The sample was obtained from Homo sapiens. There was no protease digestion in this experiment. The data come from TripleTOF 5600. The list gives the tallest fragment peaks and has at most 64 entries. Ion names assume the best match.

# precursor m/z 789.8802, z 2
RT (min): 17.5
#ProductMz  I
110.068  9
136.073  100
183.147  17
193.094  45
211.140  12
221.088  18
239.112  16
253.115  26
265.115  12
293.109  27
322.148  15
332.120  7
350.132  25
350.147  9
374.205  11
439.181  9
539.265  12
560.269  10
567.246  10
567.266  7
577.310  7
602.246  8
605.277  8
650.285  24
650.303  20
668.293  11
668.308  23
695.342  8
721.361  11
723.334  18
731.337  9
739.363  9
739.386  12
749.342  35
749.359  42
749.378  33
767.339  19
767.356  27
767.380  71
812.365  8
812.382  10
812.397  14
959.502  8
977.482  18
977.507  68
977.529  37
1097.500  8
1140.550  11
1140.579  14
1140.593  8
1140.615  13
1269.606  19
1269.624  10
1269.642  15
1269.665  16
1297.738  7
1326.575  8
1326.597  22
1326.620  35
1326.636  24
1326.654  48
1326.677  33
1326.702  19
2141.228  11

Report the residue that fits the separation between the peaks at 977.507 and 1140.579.
They sit 163.072 apart, and that matches tyrosine (Y) (residue mass 163.063).

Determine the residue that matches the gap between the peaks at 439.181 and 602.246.
Difference 163.065, in line with tyrosine (Y) (residue mass 163.063).

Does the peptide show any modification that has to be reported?
None.

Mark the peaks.
imm Y = 136.073, b8 = 767.380, b10 = 977.507, b8-H2O = 749.359, y2 = 253.115, internal-YEG = 350.132, b7-H2O = 650.285, b13 = 1326.636, b12 = 1269.606, internal-PIYEGY = 723.334, b11 = 1140.579, a6 = 539.265, internal-PIY = 374.205, b7 = 668.293, internal-PIYEG = 560.269, y7 = 812.382, b6 = 567.246, a8 = 739.363, y4 = 439.181, y5 = 602.246, b10-H2O = 959.502, internal-YEG-H2O = 332.120

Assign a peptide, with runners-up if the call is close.
GDGVTHTVPIYEGYA (0.99)

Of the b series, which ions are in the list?
b6, b7, b8, b10, b11, b12 and b13.

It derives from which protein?
Actin, cytoplasmic 2 (ACTG1, P63261), residues 156 to 170 (shared; other genes: 1).

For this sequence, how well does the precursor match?
Referenced to the computed m/z of 789.8754, the error is +6.1 ppm.